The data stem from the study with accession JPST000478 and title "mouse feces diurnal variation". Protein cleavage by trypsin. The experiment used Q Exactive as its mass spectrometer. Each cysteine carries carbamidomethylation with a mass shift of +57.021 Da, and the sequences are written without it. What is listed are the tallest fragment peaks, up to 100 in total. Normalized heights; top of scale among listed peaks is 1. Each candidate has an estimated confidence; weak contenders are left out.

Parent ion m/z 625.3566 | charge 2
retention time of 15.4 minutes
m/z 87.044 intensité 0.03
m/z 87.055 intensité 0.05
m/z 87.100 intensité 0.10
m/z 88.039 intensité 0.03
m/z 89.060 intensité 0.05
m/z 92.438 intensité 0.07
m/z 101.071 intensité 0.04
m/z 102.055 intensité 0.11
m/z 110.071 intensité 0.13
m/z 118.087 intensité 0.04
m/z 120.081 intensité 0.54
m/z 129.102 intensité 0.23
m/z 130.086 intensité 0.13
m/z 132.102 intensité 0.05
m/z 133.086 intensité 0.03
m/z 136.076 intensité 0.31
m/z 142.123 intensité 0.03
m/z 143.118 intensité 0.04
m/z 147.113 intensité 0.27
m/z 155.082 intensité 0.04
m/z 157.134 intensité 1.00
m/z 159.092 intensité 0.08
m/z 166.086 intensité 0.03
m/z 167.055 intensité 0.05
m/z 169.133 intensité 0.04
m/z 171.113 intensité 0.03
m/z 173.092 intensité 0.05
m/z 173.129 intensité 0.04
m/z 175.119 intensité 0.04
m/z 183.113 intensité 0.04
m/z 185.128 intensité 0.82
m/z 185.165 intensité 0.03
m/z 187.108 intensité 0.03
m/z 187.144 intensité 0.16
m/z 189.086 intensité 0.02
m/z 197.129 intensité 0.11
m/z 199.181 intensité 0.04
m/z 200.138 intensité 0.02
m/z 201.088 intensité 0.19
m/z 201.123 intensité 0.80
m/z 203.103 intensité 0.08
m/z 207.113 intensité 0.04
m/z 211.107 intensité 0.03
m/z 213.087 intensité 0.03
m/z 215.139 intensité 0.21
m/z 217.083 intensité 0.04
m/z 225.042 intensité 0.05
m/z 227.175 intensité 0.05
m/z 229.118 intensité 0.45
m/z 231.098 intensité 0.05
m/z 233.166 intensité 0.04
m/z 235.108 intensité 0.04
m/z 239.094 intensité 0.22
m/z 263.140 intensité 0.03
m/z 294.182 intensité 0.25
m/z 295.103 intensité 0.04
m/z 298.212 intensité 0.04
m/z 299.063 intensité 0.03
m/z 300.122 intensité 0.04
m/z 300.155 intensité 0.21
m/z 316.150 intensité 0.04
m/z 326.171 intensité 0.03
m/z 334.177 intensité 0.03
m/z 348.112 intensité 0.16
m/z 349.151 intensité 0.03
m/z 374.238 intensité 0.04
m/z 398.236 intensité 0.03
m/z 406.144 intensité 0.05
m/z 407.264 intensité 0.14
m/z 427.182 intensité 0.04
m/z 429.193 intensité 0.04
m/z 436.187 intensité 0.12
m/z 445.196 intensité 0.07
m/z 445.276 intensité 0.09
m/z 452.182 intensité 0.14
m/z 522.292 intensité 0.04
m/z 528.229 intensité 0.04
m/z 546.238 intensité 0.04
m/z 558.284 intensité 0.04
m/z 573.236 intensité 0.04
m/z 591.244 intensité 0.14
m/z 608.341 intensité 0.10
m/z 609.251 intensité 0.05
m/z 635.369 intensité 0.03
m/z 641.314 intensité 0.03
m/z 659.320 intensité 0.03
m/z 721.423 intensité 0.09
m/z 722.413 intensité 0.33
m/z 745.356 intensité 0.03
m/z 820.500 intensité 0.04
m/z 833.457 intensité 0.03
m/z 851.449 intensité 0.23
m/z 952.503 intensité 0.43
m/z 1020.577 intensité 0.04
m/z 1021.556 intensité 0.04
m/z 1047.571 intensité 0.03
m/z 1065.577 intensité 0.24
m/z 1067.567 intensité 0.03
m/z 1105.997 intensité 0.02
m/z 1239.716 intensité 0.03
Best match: ALLTESLDIFK (0.99)
PTMs: none
Formula: C58H96N12O18
Calculated mass: 1248.6966 Da
Precursor error: +1.7 ppm
Bonds covered: 9 of 10
Measured neutral mass: 1248.699 Da
Peak assignments: 157.134 [a2], 185.128 [b2], 201.123 [int SL], 120.081 [F immonium], 229.118 [int LD], 952.503 [y8], 722.413 [y6], 147.113 [y1], 294.182 [y2], 1065.577 [y9], 129.102 [y1-H2O], 851.449 [y7], 215.139 [int LT], 187.144 [int LT-CO], 407.264 [y3], 130.086 [y1-NH3], 197.129 [int LT-H2O], 102.055 [E immonium], 203.103 [int TE-CO], 227.175 [int LL], 231.098 [int TE], 316.150 [int SLD], 173.129 [int SL-CO], 522.292 [y4], 199.181 [int LL-CO], 183.113 [int SL-H2O], 298.212 [b3], 217.083 [int ES], 88.039 [D immonium], 213.087 [int TE-H2O], 1047.571 [y9-H2O], 635.369 [y5], 189.086 [int ES-CO]